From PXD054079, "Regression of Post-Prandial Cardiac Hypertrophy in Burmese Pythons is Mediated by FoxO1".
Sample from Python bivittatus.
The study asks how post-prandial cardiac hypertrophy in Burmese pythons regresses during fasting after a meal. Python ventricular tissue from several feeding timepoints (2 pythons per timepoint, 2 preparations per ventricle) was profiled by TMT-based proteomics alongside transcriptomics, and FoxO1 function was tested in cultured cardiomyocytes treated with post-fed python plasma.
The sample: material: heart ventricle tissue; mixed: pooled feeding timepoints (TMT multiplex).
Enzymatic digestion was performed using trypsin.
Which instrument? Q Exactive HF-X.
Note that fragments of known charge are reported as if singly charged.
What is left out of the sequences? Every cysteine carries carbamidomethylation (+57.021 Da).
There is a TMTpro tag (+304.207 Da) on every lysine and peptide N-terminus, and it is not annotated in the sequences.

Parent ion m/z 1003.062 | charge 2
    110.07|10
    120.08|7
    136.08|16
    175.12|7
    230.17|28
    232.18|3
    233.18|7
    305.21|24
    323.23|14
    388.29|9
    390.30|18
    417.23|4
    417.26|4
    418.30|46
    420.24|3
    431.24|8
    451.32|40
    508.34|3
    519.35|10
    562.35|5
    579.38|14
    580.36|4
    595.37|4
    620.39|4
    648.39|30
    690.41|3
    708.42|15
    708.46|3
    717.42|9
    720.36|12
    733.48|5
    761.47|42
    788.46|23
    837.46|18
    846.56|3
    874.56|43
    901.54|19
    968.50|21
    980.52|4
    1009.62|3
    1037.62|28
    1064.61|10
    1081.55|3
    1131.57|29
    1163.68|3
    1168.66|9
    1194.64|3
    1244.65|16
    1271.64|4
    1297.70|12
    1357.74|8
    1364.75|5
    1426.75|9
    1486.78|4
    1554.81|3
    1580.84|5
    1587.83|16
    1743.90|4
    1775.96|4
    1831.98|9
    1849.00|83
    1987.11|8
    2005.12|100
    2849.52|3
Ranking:
- ITELLYMEEQK (99%)
Mods: only the fixed ones
Molecular formula: C78[13C]14H151N15[15N]4O27S
Calculated monoisotopic mass: 2004.1099 Da
Share of listed intensity explained: 64%
Bonds covered: 10 of 10
Species: Python bivittatus
Neutral mass: 2004.109 Da
Residues whose order the peaks leave open: none
Peak labels:
136.08	imm(Y)
305.21	tag ion
390.30	a1
418.30	b1
451.32	y1
519.35	b2
562.35	y2-NH3
579.38	y2
620.39	a3
648.39	b3
690.41	y3-H2O
708.42	y3
733.48	a4
761.47	b4
837.46	y4
846.56	a5
874.56	b5
968.50	y5
1009.62	a6
1037.62	b6
1131.57	y6
1168.66	b7
1244.65	y7
1297.70	b8
1357.74	y8
1426.75	b9
1486.78	y9
1554.81	b10
1587.83	y10
2005.12	prec